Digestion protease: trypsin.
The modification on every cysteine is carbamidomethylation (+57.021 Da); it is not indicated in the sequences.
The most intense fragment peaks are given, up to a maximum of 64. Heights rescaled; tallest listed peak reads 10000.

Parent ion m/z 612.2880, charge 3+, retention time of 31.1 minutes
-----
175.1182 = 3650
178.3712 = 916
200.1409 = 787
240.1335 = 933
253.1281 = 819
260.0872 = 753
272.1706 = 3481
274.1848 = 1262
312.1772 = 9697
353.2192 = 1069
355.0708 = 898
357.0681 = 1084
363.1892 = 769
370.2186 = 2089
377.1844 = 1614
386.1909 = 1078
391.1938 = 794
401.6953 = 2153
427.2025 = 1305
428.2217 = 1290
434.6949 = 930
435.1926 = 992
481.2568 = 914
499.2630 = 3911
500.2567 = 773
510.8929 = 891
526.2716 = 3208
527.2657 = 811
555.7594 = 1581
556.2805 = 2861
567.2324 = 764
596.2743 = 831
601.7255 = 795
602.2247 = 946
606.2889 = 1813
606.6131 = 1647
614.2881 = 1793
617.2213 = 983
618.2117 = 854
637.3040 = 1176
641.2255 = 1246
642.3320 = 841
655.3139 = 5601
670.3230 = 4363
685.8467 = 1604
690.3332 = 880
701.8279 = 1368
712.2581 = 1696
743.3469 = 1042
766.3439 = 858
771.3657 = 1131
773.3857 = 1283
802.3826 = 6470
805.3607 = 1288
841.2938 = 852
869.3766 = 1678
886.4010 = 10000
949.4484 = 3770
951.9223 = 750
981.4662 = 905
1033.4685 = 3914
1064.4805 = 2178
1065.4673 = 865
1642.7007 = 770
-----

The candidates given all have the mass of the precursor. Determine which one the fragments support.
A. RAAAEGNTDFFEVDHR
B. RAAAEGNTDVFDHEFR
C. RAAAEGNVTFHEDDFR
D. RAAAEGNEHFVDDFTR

A. Matched b and y ions per candidate: 17 for A, 10 for B, 5 for C and 5 for D.

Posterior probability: 99%
Assignments:
175.1182  y1
312.1772  y2
427.2025  y3
526.2716  y4
655.3139  y5
802.3826  y6
401.6953  y6++
949.4484  y7
1064.4805  y8
370.2186  b4
499.2630  b5
556.2805  b6
670.3230  b7
771.3657  b8
386.1909  b8++
886.4010  b9
1033.4685  b10
637.3040  y5-H2O
481.2568  b5-H2O
377.1844  b8-H2O++
869.3766  b9-NH3
434.6949  b9-H2O++
435.1926  b9-NH3++
1642.7007  b15-H2O
642.3320  a7
606.2889  precursor-H2O+++
606.6131  precursor-NH3+++